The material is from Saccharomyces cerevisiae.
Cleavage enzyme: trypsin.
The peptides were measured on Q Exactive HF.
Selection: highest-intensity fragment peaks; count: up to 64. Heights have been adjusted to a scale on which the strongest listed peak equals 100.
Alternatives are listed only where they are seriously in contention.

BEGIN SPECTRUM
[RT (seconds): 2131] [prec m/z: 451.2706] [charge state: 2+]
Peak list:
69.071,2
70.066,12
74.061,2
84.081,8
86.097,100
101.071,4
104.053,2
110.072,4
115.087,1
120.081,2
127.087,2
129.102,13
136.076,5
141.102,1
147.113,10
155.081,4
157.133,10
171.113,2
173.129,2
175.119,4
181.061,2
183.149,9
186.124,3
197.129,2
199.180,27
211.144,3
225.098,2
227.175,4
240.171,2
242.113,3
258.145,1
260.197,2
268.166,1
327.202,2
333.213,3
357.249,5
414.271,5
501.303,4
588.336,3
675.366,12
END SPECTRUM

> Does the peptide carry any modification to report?
No modification to report.

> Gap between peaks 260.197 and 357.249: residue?
Between the peaks lies a gap of 97.052, matching proline (P), for which the residue mass is 97.053.

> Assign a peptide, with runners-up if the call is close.
LISSSGPIK, confident, 99%

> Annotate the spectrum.
147.11 y(1); 260.20 y(2); 357.25 y(3); 414.27 y(4); 501.30 y(5); 588.34 y(6); 675.37 y(7); 227.18 b(2); 129.10 y(1)-H2O; 199.18 a(2); 127.09 internal GP-CO; 155.08 internal GP; 183.15 internal PI-CO; 211.14 internal PI; 242.11 internal SGP; 268.17 internal GPI; 70.07 immonium P; 84.08 immonium K-NH3; 86.10 immonium L/I

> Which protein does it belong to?
Fatty acid synthase subunit alpha (FAS2, P19097), residues 1291 to 1299.

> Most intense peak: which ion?
The peak at m/z 86.097 is immonium L/I: the immonium ion of leucine or isoleucine.